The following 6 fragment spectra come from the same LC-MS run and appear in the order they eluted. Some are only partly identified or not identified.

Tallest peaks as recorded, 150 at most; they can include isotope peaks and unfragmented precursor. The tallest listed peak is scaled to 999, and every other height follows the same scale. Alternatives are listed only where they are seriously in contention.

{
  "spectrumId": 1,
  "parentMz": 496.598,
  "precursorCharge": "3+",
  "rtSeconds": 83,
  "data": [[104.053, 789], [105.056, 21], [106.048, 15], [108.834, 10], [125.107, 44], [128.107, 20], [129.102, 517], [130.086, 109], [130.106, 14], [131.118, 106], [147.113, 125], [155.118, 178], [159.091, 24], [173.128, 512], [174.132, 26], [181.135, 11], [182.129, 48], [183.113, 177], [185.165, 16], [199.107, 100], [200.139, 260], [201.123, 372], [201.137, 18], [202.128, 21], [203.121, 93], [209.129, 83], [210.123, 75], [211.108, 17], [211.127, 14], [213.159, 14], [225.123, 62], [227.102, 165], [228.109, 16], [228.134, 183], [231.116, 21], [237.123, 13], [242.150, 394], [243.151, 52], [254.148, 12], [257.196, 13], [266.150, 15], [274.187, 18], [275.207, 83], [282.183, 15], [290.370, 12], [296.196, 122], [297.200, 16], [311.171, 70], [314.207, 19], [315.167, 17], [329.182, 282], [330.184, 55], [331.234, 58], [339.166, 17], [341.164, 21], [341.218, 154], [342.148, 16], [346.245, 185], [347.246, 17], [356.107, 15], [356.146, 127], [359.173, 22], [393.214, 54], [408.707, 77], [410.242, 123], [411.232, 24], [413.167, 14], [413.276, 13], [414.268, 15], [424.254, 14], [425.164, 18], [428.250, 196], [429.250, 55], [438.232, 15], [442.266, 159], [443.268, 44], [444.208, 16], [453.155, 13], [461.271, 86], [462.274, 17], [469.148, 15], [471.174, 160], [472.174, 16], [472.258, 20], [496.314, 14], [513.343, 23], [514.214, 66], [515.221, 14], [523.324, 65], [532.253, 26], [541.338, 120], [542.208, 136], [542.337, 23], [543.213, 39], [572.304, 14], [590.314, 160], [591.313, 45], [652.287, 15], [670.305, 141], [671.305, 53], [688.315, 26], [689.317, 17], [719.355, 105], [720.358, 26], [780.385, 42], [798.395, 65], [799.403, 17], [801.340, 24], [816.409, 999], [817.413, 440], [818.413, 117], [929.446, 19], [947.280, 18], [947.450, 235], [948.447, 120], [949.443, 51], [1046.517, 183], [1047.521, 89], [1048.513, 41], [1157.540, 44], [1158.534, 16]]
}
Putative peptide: LSIQVMPEEDAKK
Confidence: 0.99
Modified residues: none
Theoretical neutral mass: 1486.7701 Da
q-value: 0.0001
Taxon: Helicobacter pylori
What each peak is: 147.113 (y1) | 275.207 (y2) | 346.245 (y3) | 461.271 (y4) | 590.314 (y5) | 719.355 (y6) | 816.409 (y7) | 408.707 (y7^2) | 947.450 (y8) | 1046.517 (y9) | 201.123 (b2) | 314.207 (b3) | 442.266 (b4) | 541.338 (b5) | 129.102 (y1-18) | 130.086 (y1-17) | 257.196 (y2-18) | 572.304 (y5-18) | 798.395 (y7-18) | 929.446 (y8-18) | 1157.540 (y10-17) | 183.113 (b2-18) | 296.196 (b3-18) | 424.254 (b4-18) | 523.324 (b5-18) | 173.128 (a2) | 414.268 (a4) | 199.107 (int. PE-28) | 200.139 (int. AK) | 203.121 (int. VM-28) | 227.102 (int. PE) | 228.134 (int. QV) | 231.116 (int. VM) | 242.150 (int. IQ) | 311.171 (int. SIQ-18) | 315.167 (int. DAK) | 329.182 (int. SIQ) | 341.218 (int. IQV) | 356.146 (int. PEE) | 359.173 (int. QVM) | 428.250 (int. SIQV) | 444.208 (int. EDAK) | 471.174 (int. PEED) | 472.258 (int. IQVM) | 542.208 (int. PEEDA) | 670.305 (int. PEEDAK) | 104.053 (imm. M) | 105.056 (imm. M+i) | 130.106 (y1-18+i) | 174.132 (a2+i) | 202.128 (b2+i) | 243.151 (int. IQ+i) | 297.200 (b3-18+i) | 330.184 (int. SIQ+i) | 347.246 (y3+i) | 429.250 (int. SIQV+i) | 443.268 (b4+i) | 462.274 (y4+i) | 472.174 (int. PEED+i) | 542.337 (b5+i) | 543.213 (int. PEEDA+i) | 591.313 (y5+i) | 671.305 (int. PEEDAK+i) | 720.358 (y6+i) | 799.403 (y7-18+i) | 817.413 (y7+i) | 818.413 (y7+2i) | 948.447 (y8+i) | 949.443 (y8+2i) | 1047.521 (y9+i) | 1158.534 (y10-17+i)

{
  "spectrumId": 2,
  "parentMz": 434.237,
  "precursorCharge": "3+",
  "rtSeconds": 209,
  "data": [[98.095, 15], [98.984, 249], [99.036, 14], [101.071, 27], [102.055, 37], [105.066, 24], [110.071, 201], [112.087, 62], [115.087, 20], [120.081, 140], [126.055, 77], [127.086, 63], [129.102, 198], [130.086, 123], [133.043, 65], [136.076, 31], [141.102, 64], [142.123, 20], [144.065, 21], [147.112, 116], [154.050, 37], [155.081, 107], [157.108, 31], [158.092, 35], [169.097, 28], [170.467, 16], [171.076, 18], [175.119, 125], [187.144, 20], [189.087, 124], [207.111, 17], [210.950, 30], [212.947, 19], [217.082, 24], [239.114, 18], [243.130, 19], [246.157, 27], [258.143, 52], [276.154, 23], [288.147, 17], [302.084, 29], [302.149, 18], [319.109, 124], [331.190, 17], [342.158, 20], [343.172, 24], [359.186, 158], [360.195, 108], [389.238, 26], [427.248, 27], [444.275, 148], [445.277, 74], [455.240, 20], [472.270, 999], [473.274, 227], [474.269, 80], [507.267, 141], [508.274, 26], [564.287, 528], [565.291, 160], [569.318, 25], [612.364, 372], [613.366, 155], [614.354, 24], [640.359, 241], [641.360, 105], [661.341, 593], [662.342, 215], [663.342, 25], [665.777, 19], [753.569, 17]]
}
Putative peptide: RMALPAPGFNAR
Confidence: 0.99
Modified residues: none
Theoretical neutral mass: 1299.6870 Da
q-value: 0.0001
What each peak is: 175.119 (y1) | 246.157 (y2) | 360.195 (y3) | 507.267 (y4) | 564.287 (y5) | 661.341 (y6) | 288.147 (b2) | 359.186 (b3) | 472.270 (b4) | 569.318 (b5) | 640.359 (b6) | 157.108 (y1-18) | 158.092 (y1-17) | 343.172 (y3-17) | 342.158 (b3-17) | 455.240 (b4-17) | 331.190 (a3) | 444.275 (a4) | 612.364 (a6) | 127.086 (int. PG-28) | 141.102 (int. PA-28) | 155.081 (int. PG) | 169.097 (int. PA) | 302.149 (int. PGF) | 112.087 (imm. R-17) | 120.081 (imm. F) | 445.277 (a4+i) | 473.274 (b4+i) | 508.274 (y4+i) | 565.291 (y5+i) | 613.366 (a6+i) | 641.360 (b6+i) | 662.342 (y6+i) | 663.342 (y6+2i)

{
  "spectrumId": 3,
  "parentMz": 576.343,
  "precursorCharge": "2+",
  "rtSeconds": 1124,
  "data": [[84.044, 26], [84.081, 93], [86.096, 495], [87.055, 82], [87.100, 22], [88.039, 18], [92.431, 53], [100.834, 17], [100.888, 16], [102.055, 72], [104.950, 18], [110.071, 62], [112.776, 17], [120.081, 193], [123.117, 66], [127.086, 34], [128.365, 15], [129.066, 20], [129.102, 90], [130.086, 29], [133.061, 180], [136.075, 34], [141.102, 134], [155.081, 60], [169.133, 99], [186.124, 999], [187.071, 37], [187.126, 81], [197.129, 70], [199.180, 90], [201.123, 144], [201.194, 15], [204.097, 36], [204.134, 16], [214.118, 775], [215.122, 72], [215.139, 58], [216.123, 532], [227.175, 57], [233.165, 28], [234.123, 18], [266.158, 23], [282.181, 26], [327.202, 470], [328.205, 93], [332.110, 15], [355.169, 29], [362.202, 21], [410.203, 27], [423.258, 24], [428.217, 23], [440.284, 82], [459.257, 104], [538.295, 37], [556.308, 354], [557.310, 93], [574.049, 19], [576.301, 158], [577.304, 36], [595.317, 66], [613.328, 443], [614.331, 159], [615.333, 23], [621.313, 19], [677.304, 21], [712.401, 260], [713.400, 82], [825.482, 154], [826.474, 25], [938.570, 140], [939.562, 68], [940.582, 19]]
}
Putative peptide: GIGVIEHVLSK
Confidence: 0.60
Other contenders: another sequence or form [0.40]
What each peak is: 712.401 (y6) | 825.482 (y7) | 327.202 (b4) | 440.284 (b5) | 129.102 (y1-18) | 130.086 (y1-17) | 84.044 (imm. E-18) | 84.081 (imm. K-17) | 86.096 (imm. L/I) | 102.055 (imm. E) | 110.071 (imm. H) | 87.100 (imm. L/I+i) | 328.205 (b4+i) | 713.400 (y6+i)

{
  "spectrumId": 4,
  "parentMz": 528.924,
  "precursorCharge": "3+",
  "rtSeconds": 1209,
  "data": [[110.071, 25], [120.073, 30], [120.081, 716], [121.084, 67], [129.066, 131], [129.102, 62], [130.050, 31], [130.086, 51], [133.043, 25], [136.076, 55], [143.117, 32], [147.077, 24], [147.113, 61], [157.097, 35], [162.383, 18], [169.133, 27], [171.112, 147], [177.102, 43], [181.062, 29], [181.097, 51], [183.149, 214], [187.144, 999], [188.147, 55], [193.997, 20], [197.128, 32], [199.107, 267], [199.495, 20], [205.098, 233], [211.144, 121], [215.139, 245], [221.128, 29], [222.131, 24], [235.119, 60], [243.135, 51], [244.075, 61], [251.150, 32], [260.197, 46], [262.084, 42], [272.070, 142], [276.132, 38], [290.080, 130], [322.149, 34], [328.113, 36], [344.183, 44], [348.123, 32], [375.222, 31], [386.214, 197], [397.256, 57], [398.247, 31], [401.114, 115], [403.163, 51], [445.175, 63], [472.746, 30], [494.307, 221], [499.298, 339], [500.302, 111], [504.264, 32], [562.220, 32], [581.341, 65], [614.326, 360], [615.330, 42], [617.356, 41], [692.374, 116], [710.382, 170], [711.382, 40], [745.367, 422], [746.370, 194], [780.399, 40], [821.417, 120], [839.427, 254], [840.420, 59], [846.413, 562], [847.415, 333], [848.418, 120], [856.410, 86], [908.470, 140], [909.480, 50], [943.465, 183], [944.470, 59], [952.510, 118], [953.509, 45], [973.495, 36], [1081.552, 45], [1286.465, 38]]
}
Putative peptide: TLEC[Carbamidomethyl]ELEESPHLK
Confidence: 0.99
Modified residues: carbamidomethylation on C4
Theoretical neutral mass: 1583.7501 Da
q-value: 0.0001
What each peak is: 147.113 (y1) | 260.197 (y2) | 397.256 (y3) | 494.307 (y4) | 581.341 (y5) | 710.382 (y6) | 839.427 (y7) | 952.510 (y8) | 1081.552 (y9) | 215.139 (b2) | 344.183 (b3) | 129.102 (y1-18) | 130.086 (y1-17) | 692.374 (y6-18) | 821.417 (y7-18) | 197.128 (b2-18) | 187.144 (a2) | 322.149 (int. SPH) | 403.163 (int. LEC[Carbamidomethyl]) | 110.071 (imm. H) | 133.043 (imm. C(cam)) | 188.147 (a2+i) | 711.382 (y6+i) | 953.509 (y8+i)

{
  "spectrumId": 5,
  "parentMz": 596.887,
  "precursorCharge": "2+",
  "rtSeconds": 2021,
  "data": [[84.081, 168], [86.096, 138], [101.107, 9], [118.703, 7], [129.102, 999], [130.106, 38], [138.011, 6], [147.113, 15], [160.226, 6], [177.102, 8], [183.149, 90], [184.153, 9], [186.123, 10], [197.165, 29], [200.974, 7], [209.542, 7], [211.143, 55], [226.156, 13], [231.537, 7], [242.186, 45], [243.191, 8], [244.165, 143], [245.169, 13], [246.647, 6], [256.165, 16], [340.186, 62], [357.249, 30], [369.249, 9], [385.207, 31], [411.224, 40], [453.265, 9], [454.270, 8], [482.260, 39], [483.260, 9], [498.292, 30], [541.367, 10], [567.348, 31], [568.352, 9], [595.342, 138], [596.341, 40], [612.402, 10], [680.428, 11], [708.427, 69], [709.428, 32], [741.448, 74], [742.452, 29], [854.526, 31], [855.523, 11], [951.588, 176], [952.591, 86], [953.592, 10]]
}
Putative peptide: IKPLEAALLPK
Confidence: 0.99
Modified residues: none
Theoretical neutral mass: 1191.7591 Da
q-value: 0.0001
What each peak is: 147.113 (y1) | 244.165 (y2) | 357.249 (y3) | 541.367 (y5) | 612.402 (y6) | 741.448 (y7) | 854.526 (y8) | 951.588 (y9) | 242.186 (b2) | 129.102 (y1-18) | 226.156 (y2-18) | 256.165 (int. AAL) | 340.186 (int. PLE) | 369.249 (int. AALL) | 385.207 (int. LEAA) | 411.224 (int. PLEA) | 482.260 (int. PLEAA) | 595.342 (int. PLEAAL) | 84.081 (imm. K-17) | 86.096 (imm. L/I) | 101.107 (imm. K) | 130.106 (y1-18+i) | 243.191 (b2+i) | 245.169 (y2+i) | 483.260 (int. PLEAA+i) | 596.341 (int. PLEAAL+i) | 742.452 (y7+i) | 855.523 (y8+i) | 952.591 (y9+i) | 953.592 (y9+2i)

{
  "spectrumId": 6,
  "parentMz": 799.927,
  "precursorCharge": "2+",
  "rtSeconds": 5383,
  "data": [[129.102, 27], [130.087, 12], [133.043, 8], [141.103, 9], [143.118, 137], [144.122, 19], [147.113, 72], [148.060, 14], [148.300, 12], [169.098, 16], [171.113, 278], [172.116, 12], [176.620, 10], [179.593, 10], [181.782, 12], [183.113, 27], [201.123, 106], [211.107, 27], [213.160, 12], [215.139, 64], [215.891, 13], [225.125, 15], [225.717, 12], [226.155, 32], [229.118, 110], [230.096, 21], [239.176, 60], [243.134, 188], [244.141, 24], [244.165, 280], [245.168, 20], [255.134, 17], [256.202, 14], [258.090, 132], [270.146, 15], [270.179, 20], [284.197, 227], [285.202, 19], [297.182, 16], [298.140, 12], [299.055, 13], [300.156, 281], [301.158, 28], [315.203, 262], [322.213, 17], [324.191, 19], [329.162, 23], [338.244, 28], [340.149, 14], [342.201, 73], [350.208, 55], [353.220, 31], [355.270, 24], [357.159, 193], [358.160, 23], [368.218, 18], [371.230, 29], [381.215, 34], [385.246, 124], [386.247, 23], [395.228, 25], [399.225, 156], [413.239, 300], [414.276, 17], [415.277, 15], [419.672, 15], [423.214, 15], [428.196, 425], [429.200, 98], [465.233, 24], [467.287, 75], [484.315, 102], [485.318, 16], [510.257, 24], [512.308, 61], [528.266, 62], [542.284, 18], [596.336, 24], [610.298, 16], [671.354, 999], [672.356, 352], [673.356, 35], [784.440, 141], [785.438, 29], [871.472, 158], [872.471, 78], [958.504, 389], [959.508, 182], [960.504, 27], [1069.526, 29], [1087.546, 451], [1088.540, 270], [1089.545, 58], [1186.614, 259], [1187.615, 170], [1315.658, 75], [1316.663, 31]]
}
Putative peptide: LGLEVESSIPC[Carbamidomethyl]VAPK
Confidence: 0.99
Modified residues: carbamidomethylation on C11
Theoretical neutral mass: 1597.8385 Da
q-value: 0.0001
Taxon: Helicobacter pylori
What each peak is: 147.113 (y1) | 244.165 (y2) | 315.203 (y3) | 414.276 (y4) | 671.354 (y6) | 784.440 (y7) | 871.472 (y8) | 958.504 (y9) | 1087.546 (y10) | 1186.614 (y11) | 1315.658 (y12) | 171.113 (b2) | 284.197 (b3) | 413.239 (b4) | 512.308 (b5) | 129.102 (y1-18) | 130.087 (y1-17) | 226.155 (y2-18) | 1069.526 (y10-18) | 395.228 (b4-18) | 143.118 (a2) | 256.202 (a3) | 385.246 (a4) | 484.315 (a5) | 141.103 (int. AP-28) | 169.098 (int. AP) | 183.113 (int. SI-18) | 201.123 (int. SI) | 211.107 (int. EV-18) | 215.139 (int. LE-28) | 225.125 (int. LE-18) | 229.118 (int. EV) | 230.096 (int. PC[Carbamidomethyl]-28) | 243.134 (int. LE) | 258.090 (int. PC[Carbamidomethyl]) | 300.156 (int. GLE) | 324.191 (int. LEV-18) | 340.149 (int. EVE-18) | 342.201 (int. LEV) | 357.159 (int. PC[Carbamidomethyl]V) | 358.160 (int. EVE) | 399.225 (int. GLEV) | 428.196 (int. PC[Carbamidomethyl]VA) | 133.043 (imm. C(cam)) | 144.122 (a2+i) | 172.116 (b2+i) | 245.168 (y2+i) | 285.202 (b3+i) | 301.158 (int. GLE+i) | 386.247 (a4+i) | 429.200 (int. PC[Carbamidomethyl]VA+i) | 485.318 (a5+i) | 672.356 (y6+i) | 673.356 (y6+2i) | 785.438 (y7+i) | 872.471 (y8+i) | 959.508 (y9+i) | 960.504 (y9+2i) | 1088.540 (y10+i) | 1089.545 (y10+2i) | 1187.615 (y11+i) | 1316.663 (y12+i)

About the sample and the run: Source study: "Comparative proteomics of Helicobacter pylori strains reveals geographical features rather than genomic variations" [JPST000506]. Recorded for this sample: organism: Helicobacter pylori. The enzyme used for digestion was trypsin.